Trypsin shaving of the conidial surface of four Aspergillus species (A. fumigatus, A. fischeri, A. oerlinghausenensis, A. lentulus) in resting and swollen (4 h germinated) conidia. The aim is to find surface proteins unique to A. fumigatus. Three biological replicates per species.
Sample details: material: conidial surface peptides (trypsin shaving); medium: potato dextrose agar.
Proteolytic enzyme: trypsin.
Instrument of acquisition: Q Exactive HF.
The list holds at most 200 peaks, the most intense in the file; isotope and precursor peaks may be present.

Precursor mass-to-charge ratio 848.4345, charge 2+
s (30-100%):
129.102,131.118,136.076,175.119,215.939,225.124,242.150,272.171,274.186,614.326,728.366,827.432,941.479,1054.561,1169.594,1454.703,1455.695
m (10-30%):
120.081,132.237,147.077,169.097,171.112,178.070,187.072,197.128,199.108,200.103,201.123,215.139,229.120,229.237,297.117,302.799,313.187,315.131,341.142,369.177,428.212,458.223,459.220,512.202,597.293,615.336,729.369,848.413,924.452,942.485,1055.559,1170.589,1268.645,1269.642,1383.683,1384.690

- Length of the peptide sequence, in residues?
  15 residues long.

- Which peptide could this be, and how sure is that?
  IQADVDLNVNPNEVR (confidence 99%)

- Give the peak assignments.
  242.150 is b2, 728.366 is y6, 614.326 is y5, 1169.594 is y10, 175.119 is y1, 941.479 is y8, 1054.561 is y9, 274.186 is y2, 1454.703 is y13, 827.432 is y7, 1455.695 is y13+i, 225.124 is b2-NH3, 315.131 is int QAD, 1268.645 is y11, 200.103 is int QA, 1170.589 is y10+i, 597.293 is y5-NH3, 942.485 is y8+i, 1055.559 is y9+i, 729.369 is y6+i, 313.187 is b3, 428.212 is b4, 201.123 is int DL-CO, 1383.683 is y12, 924.452 is y8-NH3, 187.072 is int AD, 341.142 is int PNE, 1269.642 is y11+i, 1384.690 is y12+i, 229.120 is int DL

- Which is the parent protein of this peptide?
  Isopentenyl-diphosphate delta-isomerase idi1 (idi1, Q4WM52, Aspergillus fumigatus), residues 208 to 222; the same sequence is also encoded elsewhere (other genes: 3).